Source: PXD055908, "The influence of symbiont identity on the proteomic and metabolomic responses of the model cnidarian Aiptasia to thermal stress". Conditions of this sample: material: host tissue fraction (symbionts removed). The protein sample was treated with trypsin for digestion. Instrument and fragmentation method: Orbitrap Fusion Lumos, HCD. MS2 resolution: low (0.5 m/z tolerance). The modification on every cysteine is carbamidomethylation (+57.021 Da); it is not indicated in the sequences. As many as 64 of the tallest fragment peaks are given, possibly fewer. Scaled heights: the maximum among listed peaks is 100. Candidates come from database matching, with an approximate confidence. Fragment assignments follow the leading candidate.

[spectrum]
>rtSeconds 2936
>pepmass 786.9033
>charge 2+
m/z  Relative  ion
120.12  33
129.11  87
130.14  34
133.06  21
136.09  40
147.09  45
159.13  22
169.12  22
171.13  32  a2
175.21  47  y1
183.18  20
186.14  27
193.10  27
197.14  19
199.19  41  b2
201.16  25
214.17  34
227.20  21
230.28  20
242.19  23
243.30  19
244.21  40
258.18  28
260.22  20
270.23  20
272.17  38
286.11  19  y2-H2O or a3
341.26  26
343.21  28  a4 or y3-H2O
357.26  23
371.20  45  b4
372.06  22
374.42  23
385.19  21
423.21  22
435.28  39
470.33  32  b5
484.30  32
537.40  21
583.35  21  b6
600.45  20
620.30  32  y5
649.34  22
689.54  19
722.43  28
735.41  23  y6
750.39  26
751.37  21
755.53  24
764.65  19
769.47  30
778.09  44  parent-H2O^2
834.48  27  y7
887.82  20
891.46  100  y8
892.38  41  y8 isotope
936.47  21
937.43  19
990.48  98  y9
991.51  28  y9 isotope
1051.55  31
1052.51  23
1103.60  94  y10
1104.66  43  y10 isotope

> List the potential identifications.
VVDGVIVGVDVCGER
Chance of being right: 0.99
Next best: none close